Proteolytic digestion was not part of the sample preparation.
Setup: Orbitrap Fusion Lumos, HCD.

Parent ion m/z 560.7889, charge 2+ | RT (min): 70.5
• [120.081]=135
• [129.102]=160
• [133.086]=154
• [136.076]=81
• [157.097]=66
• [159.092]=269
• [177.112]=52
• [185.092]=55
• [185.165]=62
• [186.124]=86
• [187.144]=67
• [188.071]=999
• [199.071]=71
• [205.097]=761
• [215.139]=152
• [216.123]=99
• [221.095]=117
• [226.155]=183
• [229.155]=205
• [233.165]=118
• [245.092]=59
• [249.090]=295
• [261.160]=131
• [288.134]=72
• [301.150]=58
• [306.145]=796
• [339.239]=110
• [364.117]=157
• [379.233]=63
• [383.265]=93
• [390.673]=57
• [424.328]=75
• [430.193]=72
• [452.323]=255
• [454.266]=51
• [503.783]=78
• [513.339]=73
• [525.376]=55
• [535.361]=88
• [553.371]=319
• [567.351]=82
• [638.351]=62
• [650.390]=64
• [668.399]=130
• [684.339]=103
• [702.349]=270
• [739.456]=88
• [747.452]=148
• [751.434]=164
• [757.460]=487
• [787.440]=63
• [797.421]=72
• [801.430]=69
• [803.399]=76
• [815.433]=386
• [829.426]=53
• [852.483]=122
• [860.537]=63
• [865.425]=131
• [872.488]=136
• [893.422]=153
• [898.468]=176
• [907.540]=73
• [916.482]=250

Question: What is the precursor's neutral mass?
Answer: First m/z − 1.00728, then × 2: 1119.563 Da.

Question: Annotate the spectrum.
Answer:
  306.145 y2
  205.097 y1
  757.460 y6
  815.433 b7
  553.371 PKLIT internal
  249.090 b2
  702.349 b6
  159.092 Imm-W
  452.323 PKLI internal
  916.482 b8
  226.155 PK internal
  898.468 b8-H2O
  751.434 b7-CH4SO
  364.117 b3
  215.139 IT internal
  872.488 y7
  852.483 b8-CH4SO
  221.095 a2
  339.239 PKL internal
  684.339 b6-H2O
  739.456 y6-H2O
  288.134 y2-H2O
  797.421 b7-H2O
  187.144 IT-CO internal
  787.440 a7
  379.233 y6 2+
  638.351 b6-CH4SO
  185.092 b2-CH4SO
  454.266 DPKL internal

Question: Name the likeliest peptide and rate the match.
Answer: M[+15.9949]TDPKLITW
Match confidence: firm

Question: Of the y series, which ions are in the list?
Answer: y1, y2, y6 and y7.